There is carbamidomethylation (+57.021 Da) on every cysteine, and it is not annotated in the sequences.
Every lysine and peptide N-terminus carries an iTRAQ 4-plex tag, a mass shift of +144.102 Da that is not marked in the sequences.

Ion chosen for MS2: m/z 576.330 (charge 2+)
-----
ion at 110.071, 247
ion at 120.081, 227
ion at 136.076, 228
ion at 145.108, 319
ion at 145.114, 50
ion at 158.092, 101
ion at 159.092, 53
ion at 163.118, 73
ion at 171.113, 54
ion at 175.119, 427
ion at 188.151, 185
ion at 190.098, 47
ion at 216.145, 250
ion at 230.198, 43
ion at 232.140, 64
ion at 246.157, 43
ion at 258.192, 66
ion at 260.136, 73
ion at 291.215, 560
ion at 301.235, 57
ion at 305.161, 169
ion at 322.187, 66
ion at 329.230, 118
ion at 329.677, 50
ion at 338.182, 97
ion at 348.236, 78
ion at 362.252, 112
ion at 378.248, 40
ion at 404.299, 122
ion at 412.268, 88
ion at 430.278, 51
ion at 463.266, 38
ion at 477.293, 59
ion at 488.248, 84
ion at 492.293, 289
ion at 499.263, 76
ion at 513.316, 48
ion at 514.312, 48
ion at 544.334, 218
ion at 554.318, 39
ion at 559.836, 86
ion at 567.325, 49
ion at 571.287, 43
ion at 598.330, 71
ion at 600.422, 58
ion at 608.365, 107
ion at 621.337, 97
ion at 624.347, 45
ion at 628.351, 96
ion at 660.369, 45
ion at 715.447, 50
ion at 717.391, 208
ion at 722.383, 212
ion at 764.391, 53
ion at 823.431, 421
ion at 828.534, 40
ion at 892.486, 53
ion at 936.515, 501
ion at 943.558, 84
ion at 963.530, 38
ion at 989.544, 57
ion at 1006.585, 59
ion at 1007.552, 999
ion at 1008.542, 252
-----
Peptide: ALTTEGIFR - 0.99
Elemental formula: C49[13C]3H86N13[15N]O15 | Monoisotopic mass: 1150.6468 Da | Bonds covered: 8 of 8 | Order not fixed by the main ion series: none
Assigned peaks:
-----
ion at 110.071, 247 "unassigned"
ion at 120.081, 227 "Imm-F"
ion at 136.076, 228 "unassigned"
ion at 145.108, 319 "tag ion"
ion at 145.114, 50 "unassigned"
ion at 158.092, 101 "y1-NH3"
ion at 159.092, 53 "unassigned"
ion at 163.118, 73 "unassigned"
ion at 171.113, 54 "internal GI"
ion at 175.119, 427 "y1"
ion at 188.151, 185 "a1"
ion at 190.098, 47 "unassigned"
ion at 216.145, 250 "b1"
ion at 230.198, 43 "unassigned"
ion at 232.140, 64 "unassigned"
ion at 246.157, 43 "unassigned"
ion at 258.192, 66 "unassigned"
ion at 260.136, 73 "unassigned"
ion at 291.215, 560 "unassigned"
ion at 301.235, 57 "a2"
ion at 305.161, 169 "y2-NH3"
ion at 322.187, 66 "y2"
ion at 329.230, 118 "b2"
ion at 329.677, 50 "unassigned"
ion at 338.182, 97 "unassigned"
ion at 348.236, 78 "unassigned"
ion at 362.252, 112 "unassigned"
ion at 378.248, 40 "unassigned"
ion at 404.299, 122 "unassigned"
ion at 412.268, 88 "b3-H2O"
ion at 430.278, 51 "b3"
ion at 463.266, 38 "unassigned"
ion at 477.293, 59 "unassigned"
ion at 488.248, 84 "unassigned"
ion at 492.293, 289 "y4"
ion at 499.263, 76 "unassigned"
ion at 513.316, 48 "b4-H2O"
ion at 514.312, 48 "unassigned"
ion at 544.334, 218 "unassigned"
ion at 554.318, 39 "unassigned"
ion at 559.836, 86 "unassigned"
ion at 567.325, 49 "parent-H2O++"
ion at 571.287, 43 "unassigned"
ion at 598.330, 71 "unassigned"
ion at 600.422, 58 "unassigned"
ion at 608.365, 107 "unassigned"
ion at 621.337, 97 "y5"
ion at 624.347, 45 "unassigned"
ion at 628.351, 96 "unassigned"
ion at 660.369, 45 "b5"
ion at 715.447, 50 "unassigned"
ion at 717.391, 208 "b6"
ion at 722.383, 212 "y6"
ion at 764.391, 53 "unassigned"
ion at 823.431, 421 "y7"
ion at 828.534, 40 "unassigned"
ion at 892.486, 53 "unassigned"
ion at 936.515, 501 "y8"
ion at 943.558, 84 "unassigned"
ion at 963.530, 38 "unassigned"
ion at 989.544, 57 "unassigned"
ion at 1006.585, 59 "unassigned"
ion at 1007.552, 999 "unassigned"
ion at 1008.542, 252 "unassigned"
-----

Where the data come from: Derived from Mus musculus. The sample: material: sperm; itraq mix: Cmtm4 knockout and wild type. Protease used: trypsin. Which instrument? Q Exactive.